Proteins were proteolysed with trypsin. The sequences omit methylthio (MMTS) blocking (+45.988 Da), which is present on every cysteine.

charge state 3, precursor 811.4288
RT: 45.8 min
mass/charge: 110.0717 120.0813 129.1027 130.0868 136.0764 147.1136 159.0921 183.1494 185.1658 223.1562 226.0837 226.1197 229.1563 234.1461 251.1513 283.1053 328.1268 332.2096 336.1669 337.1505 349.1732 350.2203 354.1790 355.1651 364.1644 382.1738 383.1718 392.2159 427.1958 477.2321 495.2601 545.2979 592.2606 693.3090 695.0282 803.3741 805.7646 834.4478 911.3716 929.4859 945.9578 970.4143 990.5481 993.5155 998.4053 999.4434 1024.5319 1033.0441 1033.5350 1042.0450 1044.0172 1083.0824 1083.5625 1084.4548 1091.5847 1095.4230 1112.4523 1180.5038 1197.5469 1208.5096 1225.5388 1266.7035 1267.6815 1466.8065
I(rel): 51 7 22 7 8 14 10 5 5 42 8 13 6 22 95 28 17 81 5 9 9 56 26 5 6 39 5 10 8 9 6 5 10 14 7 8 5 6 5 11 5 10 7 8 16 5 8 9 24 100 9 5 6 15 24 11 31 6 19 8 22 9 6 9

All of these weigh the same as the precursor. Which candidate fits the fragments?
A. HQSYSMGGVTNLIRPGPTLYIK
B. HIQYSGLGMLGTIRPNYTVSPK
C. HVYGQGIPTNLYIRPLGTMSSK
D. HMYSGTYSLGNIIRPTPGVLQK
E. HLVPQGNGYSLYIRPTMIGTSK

Option: E; peptide: HLVPQGNGYSLYIRPTMIGTSK. Count of matched b and y ions: 1 for A, 3 for B, 3 for C, 1 for D and 13 for E.

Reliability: very high, 99%
Fragment ions:
  110.0717 imm(H)
  129.1027 y1-H2O
  130.0868 y1-NH3
  136.0764 imm(Y)
  147.1136 y1
  223.1562 a2
  226.1197 int PQ
  234.1461 y2
  251.1513 b2
  332.2096 b3-H2O
  350.2203 b3
  392.2159 y4
  695.0282 y19^3
  805.7646 prec-NH3^3
  834.4478 y8
  929.4859 y17^2
  990.5481 y9
  993.5155 y18^2
  1033.0441 y19-H2O^2
  1033.5350 y19-NH3^2
  1042.0450 y19^2
  1091.5847 y20^2
  1266.7035 y11
  1466.8065 y13